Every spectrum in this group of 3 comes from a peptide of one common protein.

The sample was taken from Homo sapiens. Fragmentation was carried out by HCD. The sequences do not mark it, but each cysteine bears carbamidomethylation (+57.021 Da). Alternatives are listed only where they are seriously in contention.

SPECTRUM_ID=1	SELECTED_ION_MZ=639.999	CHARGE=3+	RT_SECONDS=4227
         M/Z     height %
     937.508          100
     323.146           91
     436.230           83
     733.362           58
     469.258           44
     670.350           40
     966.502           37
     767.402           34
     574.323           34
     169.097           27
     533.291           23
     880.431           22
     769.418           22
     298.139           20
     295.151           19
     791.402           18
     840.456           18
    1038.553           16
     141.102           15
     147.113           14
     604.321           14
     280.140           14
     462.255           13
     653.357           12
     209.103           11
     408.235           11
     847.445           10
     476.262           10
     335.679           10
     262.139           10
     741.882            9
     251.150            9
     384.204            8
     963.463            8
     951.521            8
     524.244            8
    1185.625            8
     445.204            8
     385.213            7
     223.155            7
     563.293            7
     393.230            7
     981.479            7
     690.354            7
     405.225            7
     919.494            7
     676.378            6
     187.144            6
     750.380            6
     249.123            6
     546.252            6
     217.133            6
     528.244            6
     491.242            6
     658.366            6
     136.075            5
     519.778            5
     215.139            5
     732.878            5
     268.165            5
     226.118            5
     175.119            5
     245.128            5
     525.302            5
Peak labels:
y1 +K	147.113
y2 +D	262.139
y4 +SL	462.255
y6 +HA	670.350
y6^2	335.679
y7 +V	769.418
y7^2	385.213
y8 +A	840.456
y9 +P	937.508
y9^2	469.258
y10 +T	1038.553
y10^2	519.778
y11 +F	1185.625
y14^2 +PAE	741.882
b3 +(+43.01)-AAH	323.146
b4 +L	436.230
b6 +PA	604.321
b7 +E	733.362
b8 +F	880.431
b9 +T	981.479
b9^2	491.242
y9-H2O	919.494
y14-H2O^2	732.878
b9-H2O	963.463
a3	295.151
a4	408.235
int. PA-CO	141.102
int. PA	169.097
int. AH	209.103
int. HL-CO	223.155
int. FT	249.123
int. HL	251.150
int. PAV	268.165
int. PAE	298.139
int. PAVH	405.225
int. PAEF	445.204
int. PAVHA	476.262
int. PAEFT	546.252
int. PAVHAS	563.293
Best match: (+43.01)-AAHLPAEFTPAVHASLDK
Confidence: secure

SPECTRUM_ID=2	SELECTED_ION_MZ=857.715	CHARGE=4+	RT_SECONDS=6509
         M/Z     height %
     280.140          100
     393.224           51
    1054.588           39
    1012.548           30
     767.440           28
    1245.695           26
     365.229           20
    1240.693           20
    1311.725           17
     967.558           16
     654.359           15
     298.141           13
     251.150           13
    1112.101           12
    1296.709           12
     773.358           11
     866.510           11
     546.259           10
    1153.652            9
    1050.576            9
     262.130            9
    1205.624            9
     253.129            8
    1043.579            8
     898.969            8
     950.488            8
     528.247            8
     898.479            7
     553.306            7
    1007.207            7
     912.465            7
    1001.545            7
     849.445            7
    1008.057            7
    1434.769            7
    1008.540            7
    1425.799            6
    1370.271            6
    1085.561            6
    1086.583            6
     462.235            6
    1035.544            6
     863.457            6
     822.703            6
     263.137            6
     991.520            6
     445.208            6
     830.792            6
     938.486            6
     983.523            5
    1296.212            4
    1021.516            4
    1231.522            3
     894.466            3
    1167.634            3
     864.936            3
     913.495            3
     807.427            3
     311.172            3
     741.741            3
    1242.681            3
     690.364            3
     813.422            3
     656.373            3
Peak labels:
y4	553.306
y5 +T	654.359
y6 +L	767.440
y7 +V	866.510
y8 +T	967.558
y9 +S	1054.588
y10 +V	1153.652
y11 +S	1240.693
y12 +A	1311.725
y12^2	656.373
y18^2	1008.057
y19^2 +A	1043.579
y20^2 +H	1112.101
y20^3	741.741
y23^2 +PAV	1245.695
y23^3	830.792
y24^2 +T	1296.212
y25^3 +F	913.495
y28^3 +PAE	1012.548
b3 +AAH	280.140
b4 +L	393.224
b7 +PAE	690.364
b9 +FT	938.486
b10 +P	1035.544
b12 +AV	1205.624
b16^2	807.427
b17^2 +D	864.936
b3-H2O	262.130
b21-H2O^2	1085.561
a4	365.229
int. HL	251.150
int. PAE	298.141
int. PAEF	445.208
int. PAEFT	546.259
Best match: AAHLPAEFTPAVHASLDKFLASVSTVLTSKYR
Confidence: secure

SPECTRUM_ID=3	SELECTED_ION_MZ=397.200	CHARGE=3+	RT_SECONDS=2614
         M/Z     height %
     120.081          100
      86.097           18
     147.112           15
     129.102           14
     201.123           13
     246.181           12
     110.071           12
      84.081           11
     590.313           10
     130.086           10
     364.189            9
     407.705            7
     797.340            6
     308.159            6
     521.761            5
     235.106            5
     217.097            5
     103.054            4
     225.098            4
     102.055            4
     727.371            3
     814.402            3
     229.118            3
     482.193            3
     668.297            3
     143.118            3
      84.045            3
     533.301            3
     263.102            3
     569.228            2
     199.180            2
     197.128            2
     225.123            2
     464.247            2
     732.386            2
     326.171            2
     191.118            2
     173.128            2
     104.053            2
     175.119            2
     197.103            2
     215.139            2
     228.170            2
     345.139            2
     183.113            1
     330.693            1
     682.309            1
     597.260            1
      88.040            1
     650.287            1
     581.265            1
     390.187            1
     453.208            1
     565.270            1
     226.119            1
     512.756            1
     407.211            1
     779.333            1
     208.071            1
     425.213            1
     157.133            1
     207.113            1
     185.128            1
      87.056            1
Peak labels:
y1 +K	147.112
y2 +V	246.181
y6	590.313
y7 +H	727.371
y7^2	364.189
y8 +S	814.402
y8^2	407.705
y9^2 +L	464.247
y10^2 +D	521.761
b2 +FD	263.102
y1-H2O	129.102
y1-NH3	130.086
y2-H2O	228.170
y10-H2O^2	512.756
a2	235.106
int. LS-CO	173.128
int. LS-H2O	183.113
int. SH-CO	197.103
int. LS	201.123
int. SH	225.098
int. DL	229.118
int. GSAQ(+0.98)	345.139
int. DLSH	453.208
immonium K-NH3	84.081
immonium L/I	86.097
immonium D	88.040
immonium H	110.071
immonium F	120.081
Best match: FDLSHGSAQ(+0.98)VK
Confidence: secure

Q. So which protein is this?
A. Hemoglobin subunit alpha (HBA1, P69905).

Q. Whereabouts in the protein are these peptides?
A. FDLSHGSAQVK (47-57), AAHLPAEFTPAVHASLDK (111-128), AAHLPAEFTPAVHASLDKFLASVSTVLTSKYR (111-142).

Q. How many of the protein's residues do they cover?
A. Coverage = 43/142 residues = 30%.